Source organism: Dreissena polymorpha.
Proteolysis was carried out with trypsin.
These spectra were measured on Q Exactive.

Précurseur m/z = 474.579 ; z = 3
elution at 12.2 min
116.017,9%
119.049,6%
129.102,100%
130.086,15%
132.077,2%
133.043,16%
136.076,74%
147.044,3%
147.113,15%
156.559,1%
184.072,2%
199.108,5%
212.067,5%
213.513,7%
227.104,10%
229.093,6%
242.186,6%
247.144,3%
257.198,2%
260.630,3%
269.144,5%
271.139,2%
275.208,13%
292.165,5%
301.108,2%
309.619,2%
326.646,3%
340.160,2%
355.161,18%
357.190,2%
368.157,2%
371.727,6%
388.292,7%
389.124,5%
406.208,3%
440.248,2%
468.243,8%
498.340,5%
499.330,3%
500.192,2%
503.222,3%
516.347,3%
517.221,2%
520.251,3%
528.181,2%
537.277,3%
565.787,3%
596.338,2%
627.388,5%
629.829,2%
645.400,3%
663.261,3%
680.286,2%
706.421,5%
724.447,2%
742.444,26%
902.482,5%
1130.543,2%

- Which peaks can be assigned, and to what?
  y1 147.113
y2 275.208
y3 388.292
y4 516.347
y5 645.400
y6 742.444
y6^2+ 371.727
y7 902.482
y9 1130.543
y9^2+ 565.787
y10^2+ 629.829
b2 292.165
b3 406.208
b4 520.251
b4^2+ 260.630
b5 680.286
y1-H2O 129.102
y1-NH3 130.086
y2-H2O 257.198
y4-H2O 498.340
y4-NH3 499.330
y5-H2O 627.388
b4-NH3 503.222
b5-NH3 663.261
int. PE-CO 199.108
int. PE 227.104
int. NN 229.093
int. LK 242.186
int. PEQ 355.161
int. KNN 357.190
int. NNC[Carbamidomethyl] 389.124
int. PEQL 468.243
int. KNNC[Carbamidomethyl] 517.221
int. PEQLK 596.338
immonium C(cam) 133.043
immonium Y 136.076

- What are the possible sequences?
  YKNNC[Carbamidomethyl]PEQLKK
Conf.: almost certain

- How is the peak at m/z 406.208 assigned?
  The ion at m/z 406.208 is b3, corresponding to the first 3 residues (YKN), charge 1+.

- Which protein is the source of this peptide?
  MD-2-related lipid-recognition domain-containing protein (DPMN_188865, A0A9D4DSZ5), residues 140 to 150.

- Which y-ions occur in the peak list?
  y1, y2, y3, y4, y5, y6, y7, y9 and y10.